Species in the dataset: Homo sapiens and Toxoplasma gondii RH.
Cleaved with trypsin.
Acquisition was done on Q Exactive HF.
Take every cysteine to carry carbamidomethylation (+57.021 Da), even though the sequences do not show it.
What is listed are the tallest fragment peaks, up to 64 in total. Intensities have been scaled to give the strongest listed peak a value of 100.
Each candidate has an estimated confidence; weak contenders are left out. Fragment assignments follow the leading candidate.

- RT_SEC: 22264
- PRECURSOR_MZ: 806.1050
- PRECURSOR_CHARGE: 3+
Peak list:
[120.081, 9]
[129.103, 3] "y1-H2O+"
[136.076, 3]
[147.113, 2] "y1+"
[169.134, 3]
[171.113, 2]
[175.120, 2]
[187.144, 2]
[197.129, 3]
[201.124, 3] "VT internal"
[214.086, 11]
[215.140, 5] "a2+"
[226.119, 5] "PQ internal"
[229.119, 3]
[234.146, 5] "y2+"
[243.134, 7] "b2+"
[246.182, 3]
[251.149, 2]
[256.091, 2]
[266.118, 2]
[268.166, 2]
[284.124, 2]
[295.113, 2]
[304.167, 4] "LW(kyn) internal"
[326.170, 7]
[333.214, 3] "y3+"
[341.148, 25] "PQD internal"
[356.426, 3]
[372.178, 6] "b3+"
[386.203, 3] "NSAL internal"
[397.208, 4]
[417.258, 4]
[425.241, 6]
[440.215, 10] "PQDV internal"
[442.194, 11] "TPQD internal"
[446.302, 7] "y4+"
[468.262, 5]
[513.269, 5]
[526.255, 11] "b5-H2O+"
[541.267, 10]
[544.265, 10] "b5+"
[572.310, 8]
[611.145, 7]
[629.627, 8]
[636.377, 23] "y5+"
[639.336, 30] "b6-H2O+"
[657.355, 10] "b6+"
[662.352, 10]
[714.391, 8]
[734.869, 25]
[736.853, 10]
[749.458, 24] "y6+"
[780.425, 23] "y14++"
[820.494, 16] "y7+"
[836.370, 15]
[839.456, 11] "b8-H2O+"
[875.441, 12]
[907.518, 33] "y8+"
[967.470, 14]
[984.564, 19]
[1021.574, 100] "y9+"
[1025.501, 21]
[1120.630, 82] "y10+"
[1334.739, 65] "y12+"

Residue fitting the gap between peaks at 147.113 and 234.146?
It works out to 87.033, which fits serine (S) (residue mass 87.032).

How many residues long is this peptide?
22 residues long.

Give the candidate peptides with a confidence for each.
{"LEEATIVTPQDVVNSALW(kyn)LVSK": "90%"}